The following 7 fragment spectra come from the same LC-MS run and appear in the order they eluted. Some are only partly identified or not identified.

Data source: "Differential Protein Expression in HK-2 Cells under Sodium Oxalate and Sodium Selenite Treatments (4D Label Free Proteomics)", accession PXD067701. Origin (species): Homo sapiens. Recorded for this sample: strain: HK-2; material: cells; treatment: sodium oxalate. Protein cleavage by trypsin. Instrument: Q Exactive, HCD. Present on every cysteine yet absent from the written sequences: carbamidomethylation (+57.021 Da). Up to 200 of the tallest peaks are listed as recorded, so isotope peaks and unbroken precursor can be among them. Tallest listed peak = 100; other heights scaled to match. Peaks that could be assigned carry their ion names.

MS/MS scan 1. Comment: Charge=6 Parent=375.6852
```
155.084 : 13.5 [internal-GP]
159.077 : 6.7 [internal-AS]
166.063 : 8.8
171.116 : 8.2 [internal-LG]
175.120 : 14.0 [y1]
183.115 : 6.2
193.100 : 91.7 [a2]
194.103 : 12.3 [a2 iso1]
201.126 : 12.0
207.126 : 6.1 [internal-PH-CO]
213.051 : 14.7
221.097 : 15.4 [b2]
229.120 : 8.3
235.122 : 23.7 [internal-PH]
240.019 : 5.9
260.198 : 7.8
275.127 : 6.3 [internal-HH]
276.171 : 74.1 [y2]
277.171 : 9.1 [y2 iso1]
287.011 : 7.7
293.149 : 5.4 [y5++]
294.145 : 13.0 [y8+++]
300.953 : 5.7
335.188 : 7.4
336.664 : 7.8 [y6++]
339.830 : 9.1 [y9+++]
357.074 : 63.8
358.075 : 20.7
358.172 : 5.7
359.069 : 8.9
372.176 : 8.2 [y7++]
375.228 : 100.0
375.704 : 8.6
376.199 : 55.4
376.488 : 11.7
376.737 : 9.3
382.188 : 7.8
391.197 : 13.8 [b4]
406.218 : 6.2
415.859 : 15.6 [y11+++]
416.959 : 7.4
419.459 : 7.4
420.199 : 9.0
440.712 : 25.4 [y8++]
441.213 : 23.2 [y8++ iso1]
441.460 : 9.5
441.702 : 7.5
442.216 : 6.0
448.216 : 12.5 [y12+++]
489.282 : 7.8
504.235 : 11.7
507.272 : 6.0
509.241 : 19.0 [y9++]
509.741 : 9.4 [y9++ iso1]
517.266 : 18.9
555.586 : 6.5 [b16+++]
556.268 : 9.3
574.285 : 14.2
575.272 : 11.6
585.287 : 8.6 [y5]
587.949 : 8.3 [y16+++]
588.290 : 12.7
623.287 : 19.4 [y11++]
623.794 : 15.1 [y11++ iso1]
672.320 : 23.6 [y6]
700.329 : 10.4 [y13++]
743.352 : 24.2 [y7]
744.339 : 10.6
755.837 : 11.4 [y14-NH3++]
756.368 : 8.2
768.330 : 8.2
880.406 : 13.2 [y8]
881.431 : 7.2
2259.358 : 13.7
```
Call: GYLGPPHQGPPMHHASGHDTR
Reliability: 99%
Chemical formula: C97H141N33O28S | Organism: Homo sapiens | Observed mass: 2248.068 Da

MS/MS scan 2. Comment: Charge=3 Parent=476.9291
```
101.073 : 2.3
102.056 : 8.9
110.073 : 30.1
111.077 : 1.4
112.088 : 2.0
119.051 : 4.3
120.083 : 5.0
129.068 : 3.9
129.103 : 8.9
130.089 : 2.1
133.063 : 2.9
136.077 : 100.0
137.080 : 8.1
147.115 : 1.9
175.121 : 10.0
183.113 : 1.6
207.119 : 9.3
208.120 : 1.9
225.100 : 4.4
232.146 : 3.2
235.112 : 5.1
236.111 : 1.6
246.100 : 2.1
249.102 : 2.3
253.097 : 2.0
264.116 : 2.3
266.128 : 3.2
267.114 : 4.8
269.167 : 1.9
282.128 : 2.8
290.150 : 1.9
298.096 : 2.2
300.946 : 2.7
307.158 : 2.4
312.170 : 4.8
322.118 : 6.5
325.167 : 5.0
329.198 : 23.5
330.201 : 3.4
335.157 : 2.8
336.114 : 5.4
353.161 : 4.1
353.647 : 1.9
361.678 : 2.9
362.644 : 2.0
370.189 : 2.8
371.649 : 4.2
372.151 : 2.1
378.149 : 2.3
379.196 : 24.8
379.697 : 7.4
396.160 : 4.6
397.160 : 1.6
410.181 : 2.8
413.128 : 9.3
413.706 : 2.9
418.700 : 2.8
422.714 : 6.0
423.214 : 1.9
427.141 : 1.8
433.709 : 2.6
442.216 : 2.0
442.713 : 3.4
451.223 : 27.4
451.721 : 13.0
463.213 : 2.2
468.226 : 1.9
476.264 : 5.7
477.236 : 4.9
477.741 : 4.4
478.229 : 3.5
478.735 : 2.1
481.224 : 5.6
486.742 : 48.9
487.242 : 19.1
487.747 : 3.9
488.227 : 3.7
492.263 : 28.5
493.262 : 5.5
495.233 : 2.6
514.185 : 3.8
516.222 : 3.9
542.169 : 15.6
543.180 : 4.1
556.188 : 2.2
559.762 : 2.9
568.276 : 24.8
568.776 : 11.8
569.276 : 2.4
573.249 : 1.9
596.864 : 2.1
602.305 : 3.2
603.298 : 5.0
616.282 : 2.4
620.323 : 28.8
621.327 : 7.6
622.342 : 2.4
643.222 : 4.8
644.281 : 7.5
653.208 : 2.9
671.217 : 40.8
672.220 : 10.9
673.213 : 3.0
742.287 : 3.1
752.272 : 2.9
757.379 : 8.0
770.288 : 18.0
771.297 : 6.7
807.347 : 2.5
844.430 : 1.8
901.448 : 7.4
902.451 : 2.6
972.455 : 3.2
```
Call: not identified
Observed mass: 1427.765 Da

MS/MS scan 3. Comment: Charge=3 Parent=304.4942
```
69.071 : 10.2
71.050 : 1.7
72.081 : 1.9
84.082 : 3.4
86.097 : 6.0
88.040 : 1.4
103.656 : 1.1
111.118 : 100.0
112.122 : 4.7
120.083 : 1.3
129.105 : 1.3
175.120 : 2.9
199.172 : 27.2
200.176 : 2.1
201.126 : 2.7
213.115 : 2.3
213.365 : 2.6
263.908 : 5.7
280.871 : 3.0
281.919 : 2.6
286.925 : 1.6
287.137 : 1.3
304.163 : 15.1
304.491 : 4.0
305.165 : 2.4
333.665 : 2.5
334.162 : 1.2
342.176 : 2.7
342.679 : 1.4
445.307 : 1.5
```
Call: no reliable match
Observed mass: 910.461 Da

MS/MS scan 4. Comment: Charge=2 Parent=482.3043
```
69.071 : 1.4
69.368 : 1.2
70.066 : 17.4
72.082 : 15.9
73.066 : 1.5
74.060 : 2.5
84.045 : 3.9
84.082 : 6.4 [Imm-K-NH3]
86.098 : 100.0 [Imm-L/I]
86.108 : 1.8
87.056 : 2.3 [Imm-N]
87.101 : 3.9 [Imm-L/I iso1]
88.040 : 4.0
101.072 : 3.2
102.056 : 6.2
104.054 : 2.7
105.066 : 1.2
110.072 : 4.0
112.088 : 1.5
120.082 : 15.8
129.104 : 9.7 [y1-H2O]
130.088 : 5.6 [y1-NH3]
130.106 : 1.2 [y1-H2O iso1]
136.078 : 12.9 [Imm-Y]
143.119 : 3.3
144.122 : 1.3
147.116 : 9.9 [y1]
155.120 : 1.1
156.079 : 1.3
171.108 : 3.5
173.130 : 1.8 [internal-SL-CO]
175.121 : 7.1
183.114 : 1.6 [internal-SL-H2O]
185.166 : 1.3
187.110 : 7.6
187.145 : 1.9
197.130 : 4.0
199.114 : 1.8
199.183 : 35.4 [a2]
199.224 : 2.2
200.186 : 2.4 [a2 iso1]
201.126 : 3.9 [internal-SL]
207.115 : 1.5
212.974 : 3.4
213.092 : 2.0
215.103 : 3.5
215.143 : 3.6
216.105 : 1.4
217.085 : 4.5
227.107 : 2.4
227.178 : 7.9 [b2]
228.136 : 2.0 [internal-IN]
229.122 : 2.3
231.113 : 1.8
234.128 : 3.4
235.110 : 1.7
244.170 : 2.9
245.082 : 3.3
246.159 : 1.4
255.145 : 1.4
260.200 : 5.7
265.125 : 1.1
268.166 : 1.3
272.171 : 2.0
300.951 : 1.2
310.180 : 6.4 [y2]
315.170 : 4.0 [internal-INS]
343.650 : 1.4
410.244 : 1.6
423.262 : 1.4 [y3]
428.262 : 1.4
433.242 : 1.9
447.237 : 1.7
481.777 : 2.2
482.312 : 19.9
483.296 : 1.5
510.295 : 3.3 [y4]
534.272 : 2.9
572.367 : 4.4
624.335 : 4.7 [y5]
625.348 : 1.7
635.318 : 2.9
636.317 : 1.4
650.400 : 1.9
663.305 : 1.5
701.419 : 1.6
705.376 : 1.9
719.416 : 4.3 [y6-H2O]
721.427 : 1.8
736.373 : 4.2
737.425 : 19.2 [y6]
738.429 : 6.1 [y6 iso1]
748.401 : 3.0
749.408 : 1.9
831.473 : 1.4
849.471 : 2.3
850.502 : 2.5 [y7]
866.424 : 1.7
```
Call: LIINSLYK
Reliability: 95%
Chemical formula: C46H78N10O12 | Organism: Homo sapiens | Observed mass: 962.594 Da

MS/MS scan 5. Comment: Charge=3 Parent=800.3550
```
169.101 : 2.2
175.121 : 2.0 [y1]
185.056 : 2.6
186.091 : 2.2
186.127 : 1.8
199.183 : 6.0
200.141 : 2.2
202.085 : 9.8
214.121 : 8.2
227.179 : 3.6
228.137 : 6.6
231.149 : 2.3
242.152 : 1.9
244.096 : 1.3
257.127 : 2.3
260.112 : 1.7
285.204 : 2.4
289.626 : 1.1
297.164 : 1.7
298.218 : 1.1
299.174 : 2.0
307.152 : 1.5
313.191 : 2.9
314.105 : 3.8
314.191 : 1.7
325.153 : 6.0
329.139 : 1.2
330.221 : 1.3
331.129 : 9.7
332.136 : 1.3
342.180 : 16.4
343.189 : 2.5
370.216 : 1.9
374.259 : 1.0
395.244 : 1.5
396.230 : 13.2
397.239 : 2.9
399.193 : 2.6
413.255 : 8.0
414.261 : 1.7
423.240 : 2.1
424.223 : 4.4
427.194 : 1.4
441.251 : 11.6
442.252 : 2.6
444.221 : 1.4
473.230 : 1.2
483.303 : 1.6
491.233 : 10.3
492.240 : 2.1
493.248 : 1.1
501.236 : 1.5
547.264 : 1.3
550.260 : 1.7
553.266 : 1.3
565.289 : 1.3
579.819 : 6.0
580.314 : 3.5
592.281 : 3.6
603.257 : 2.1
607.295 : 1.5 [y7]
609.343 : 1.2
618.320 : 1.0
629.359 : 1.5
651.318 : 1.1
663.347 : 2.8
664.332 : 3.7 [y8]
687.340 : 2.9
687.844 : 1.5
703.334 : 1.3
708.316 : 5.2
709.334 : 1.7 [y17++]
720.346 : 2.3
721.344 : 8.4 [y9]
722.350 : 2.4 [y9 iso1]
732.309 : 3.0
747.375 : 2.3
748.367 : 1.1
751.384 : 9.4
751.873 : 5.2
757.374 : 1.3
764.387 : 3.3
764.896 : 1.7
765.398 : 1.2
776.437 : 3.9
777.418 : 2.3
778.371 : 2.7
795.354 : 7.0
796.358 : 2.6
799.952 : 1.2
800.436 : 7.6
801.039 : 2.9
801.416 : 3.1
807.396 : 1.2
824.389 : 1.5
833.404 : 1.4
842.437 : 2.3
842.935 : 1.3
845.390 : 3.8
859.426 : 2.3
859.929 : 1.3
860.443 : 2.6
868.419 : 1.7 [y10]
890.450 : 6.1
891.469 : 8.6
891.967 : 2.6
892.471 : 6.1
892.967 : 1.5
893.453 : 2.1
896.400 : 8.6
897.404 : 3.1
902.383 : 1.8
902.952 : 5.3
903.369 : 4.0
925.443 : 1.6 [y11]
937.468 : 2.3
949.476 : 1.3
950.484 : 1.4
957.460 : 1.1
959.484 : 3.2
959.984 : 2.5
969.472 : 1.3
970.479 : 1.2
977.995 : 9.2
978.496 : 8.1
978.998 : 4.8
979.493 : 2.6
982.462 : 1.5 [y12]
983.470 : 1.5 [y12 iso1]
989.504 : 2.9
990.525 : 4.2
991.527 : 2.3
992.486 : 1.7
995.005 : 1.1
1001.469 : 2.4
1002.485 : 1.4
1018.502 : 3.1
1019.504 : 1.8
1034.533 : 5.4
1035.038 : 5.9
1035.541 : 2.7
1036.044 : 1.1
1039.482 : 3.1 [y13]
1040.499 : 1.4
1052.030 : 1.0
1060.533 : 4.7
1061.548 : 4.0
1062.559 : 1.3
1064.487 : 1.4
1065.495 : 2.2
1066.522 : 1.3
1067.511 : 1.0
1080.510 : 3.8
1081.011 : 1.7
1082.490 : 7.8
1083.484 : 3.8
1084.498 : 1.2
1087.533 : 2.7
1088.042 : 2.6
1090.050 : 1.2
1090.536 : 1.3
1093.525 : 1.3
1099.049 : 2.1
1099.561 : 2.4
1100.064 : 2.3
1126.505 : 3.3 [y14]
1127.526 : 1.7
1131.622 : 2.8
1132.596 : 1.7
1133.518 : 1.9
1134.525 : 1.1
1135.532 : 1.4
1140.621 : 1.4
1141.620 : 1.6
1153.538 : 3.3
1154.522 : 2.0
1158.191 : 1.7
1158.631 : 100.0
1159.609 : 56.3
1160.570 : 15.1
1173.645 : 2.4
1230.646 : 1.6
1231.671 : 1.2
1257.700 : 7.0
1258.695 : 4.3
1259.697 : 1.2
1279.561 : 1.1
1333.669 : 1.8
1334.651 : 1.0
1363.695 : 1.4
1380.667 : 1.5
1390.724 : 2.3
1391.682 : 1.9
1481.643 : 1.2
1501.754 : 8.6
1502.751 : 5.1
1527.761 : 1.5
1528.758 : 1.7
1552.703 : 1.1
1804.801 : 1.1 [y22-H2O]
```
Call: GGGFGGGSSFGGGSGFSGGGFGGGGFGGGR
Reliability: 60%
Observed mass: 2398.043 Da
Another precursor seems to contribute: GGVQVPAVDISSSLGGR/2 at m/z 799.94, with 214.121 is b3, 342.180 is b4, 441.251 is b5, 609.343 is b7, 663.347 is y7, 776.437 is y8, 891.469 is y9, 1158.631 is y12, 1257.700 is y13

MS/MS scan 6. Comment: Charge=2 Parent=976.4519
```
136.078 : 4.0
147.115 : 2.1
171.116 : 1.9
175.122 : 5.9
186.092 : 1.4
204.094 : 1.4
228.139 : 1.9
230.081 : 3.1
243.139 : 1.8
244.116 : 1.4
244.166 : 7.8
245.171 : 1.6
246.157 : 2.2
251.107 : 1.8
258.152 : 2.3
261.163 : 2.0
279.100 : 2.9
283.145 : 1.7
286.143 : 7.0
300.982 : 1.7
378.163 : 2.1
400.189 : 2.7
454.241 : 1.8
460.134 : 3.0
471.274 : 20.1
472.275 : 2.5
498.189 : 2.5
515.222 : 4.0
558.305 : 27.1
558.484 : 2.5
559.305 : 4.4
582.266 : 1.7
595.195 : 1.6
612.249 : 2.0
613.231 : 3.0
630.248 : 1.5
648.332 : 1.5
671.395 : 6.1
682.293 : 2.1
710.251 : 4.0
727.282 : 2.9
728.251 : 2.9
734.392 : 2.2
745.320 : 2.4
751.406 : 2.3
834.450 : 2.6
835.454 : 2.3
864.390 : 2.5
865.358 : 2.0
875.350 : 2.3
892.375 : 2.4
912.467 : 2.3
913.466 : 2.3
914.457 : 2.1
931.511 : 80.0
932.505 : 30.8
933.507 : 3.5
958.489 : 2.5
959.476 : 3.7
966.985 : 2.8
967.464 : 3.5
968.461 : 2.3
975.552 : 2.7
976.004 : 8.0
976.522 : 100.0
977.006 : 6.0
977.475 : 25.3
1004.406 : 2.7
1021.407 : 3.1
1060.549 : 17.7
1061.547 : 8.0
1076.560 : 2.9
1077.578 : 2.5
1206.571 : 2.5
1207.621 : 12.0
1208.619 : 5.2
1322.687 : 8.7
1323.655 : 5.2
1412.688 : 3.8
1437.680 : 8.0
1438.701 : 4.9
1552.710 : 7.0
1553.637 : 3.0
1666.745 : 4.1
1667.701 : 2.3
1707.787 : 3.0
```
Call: none found
Observed mass: 1950.889 Da

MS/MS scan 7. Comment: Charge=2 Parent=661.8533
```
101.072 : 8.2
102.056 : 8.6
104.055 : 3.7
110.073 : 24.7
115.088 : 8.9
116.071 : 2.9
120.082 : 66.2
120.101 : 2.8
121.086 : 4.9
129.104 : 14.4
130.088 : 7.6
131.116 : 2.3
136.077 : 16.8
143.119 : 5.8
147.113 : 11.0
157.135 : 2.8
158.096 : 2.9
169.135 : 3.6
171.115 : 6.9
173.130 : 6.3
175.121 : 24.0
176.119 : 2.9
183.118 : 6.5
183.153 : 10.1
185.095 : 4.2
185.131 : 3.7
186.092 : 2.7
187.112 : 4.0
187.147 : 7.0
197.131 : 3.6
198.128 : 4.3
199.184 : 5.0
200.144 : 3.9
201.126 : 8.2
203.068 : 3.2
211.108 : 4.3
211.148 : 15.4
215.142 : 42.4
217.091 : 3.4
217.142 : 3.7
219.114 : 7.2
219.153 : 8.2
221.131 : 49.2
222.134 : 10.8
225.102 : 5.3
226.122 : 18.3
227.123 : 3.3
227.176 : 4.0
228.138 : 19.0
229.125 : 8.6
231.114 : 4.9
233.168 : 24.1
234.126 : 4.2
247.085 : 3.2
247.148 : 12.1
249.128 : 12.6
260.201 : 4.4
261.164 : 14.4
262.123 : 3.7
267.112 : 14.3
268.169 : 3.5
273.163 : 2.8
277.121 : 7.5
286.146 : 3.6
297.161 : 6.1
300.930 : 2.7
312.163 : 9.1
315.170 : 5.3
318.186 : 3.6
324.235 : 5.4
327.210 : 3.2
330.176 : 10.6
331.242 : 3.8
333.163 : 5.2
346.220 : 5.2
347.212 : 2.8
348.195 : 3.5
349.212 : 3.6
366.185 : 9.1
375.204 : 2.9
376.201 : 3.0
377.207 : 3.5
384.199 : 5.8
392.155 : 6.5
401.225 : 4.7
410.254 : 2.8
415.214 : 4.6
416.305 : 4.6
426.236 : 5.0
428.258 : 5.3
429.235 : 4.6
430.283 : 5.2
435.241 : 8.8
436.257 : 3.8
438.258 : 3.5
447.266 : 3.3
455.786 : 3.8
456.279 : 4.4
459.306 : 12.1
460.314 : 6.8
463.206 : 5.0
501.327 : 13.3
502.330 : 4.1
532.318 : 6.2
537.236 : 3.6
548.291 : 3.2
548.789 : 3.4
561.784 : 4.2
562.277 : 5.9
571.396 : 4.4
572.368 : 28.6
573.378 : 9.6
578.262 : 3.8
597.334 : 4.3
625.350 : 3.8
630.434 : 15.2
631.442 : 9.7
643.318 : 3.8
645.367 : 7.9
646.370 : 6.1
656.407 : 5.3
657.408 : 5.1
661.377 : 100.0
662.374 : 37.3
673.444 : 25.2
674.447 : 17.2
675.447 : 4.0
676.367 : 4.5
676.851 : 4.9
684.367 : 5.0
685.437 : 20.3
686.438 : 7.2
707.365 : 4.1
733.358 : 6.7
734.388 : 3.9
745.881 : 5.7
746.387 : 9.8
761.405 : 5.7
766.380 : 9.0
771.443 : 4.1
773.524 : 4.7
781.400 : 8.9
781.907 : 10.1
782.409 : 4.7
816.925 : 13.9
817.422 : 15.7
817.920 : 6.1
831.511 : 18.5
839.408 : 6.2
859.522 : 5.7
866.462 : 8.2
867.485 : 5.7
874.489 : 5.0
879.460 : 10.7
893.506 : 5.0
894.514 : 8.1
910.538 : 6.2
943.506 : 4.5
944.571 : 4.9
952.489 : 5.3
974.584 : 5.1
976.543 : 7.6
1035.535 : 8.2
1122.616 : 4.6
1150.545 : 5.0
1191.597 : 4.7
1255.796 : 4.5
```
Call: not identified
Observed mass: 1321.692 Da